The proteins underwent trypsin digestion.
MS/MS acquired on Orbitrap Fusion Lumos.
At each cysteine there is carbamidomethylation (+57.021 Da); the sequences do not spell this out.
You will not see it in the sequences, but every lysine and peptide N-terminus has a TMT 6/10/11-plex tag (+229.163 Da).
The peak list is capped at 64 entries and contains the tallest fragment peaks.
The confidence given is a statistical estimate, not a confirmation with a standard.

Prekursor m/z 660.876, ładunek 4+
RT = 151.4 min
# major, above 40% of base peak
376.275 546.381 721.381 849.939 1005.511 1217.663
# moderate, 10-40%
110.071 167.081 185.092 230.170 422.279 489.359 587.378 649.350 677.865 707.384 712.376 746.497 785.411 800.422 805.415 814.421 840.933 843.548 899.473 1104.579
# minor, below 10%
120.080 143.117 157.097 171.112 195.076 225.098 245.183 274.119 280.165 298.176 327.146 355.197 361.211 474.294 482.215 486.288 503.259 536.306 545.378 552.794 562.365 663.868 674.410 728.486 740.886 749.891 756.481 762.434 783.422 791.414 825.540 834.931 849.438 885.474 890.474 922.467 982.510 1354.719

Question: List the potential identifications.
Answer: MLISSEDVLHSWAVPSLGLK, probability 99%

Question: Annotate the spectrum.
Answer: 110.071: imm H | 143.117: int AV-28 | 157.097: int PS-28 | 167.081: int PS-18 | 171.112: int AV | 185.092: int PS | 225.098: int HS | 230.170: tag ion | 245.183: y2^2+ | 274.119: int SW | 280.165: int PSL-18 | 298.176: int PSL | 355.197: int AVPS | 361.211: b1 | 376.275: y1 | 422.279: y6^2+ | 474.294: b2 | 482.215: int HSWA | 489.359: y2 | 546.381: y3 | 587.378: b3 | 674.410: b4 | 677.865: b10^2+ | 712.376: b11-18^2+ | 721.381: b11^2+ | 728.486: y5-18 | 746.497: y5 | 805.415: b12-18^2+ | 814.421: b12^2+ | 825.540: y6-18 | 840.933: b13-18^2+ | 843.548: y6 | 849.939: b13^2+ | 899.473: b14^2+ | 982.510: b16-18^2+ | 1005.511: b7 | 1104.579: b8 | 1217.663: b9 | 1354.719: b10